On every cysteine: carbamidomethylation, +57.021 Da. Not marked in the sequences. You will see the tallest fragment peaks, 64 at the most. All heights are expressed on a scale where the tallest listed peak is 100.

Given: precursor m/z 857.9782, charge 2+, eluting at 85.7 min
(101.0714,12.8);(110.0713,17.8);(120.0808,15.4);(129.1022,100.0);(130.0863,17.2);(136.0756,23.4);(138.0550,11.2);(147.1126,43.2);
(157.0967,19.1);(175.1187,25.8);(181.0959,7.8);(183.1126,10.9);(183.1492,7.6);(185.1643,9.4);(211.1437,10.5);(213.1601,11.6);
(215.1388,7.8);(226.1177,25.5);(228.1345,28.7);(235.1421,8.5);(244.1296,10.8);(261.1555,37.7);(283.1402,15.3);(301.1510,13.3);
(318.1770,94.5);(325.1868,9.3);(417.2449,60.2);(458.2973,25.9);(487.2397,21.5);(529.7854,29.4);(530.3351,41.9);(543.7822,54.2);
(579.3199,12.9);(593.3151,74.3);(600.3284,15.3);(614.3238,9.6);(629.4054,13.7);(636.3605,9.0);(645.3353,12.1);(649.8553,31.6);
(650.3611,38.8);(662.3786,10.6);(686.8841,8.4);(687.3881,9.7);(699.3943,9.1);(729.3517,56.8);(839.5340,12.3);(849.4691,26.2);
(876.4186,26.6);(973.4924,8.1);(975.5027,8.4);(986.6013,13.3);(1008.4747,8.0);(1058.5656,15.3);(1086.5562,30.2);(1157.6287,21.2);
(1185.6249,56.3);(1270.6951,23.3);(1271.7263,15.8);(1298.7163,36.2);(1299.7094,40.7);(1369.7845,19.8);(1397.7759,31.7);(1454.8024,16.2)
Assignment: VKDRDDFPIVLVGNK (high)
Modified residues: none
Monoisotopic mass: 1713.9414 Da
Precursor mass error: +0.3 ppm
Backbone bonds with an ion: 11 of 14
Source protein: Ras-related protein R-Ras (Rras, P10833)
Location: 129-143
Species: Mus musculus
Annotated peaks: y1-H2O = 129.1022; y3 = 318.1770; b10^2 = 593.3151; y4 = 417.2449; b6 = 729.3517; b10 = 1185.6249; b9^2 = 543.7822; y1 = 147.1126; b11 iso1 = 1299.7094; b11^2 iso1 = 650.3611; y2 = 261.1555; b11 = 1298.7163; b12 = 1397.7759; b11^2 = 649.8553; b9 = 1086.5562; b7 = 876.4186; prec-NH3^2 = 849.4691; b8^2 = 487.2397; a10 = 1157.6287; a12 = 1369.7845; int(VG) = 157.0967; y1-NH3 = 130.0863; b13 = 1454.8024; imm(F) = 120.0808; a9 = 1058.5656; y3-NH3 = 301.1510; y9 = 986.6013; y8 = 839.5340; int(IV) = 213.1601; y2-NH3 = 244.1296; b2-NH3 = 211.1437; y12^2 iso1 = 687.3881; b5 = 614.3238; int(IV-CO) = 185.1643; b3-H2O = 325.1868; b12^2 = 699.3943; y12^2 = 686.8841

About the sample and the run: The specimen is from Mus musculus. Label-free quantitative proteomics of integral membrane fractions from brain and other organs of adult wild-type mice, used to compare the abundance of calcium transport systems (PMCA, NCX, SERCA) across tissues. There is one run per tissue. Conditions of this sample: genotype: wild type; material: lung; extract: integral membrane fraction (carbonate-extracted); time: adult. Proteins were proteolysed with trypsin.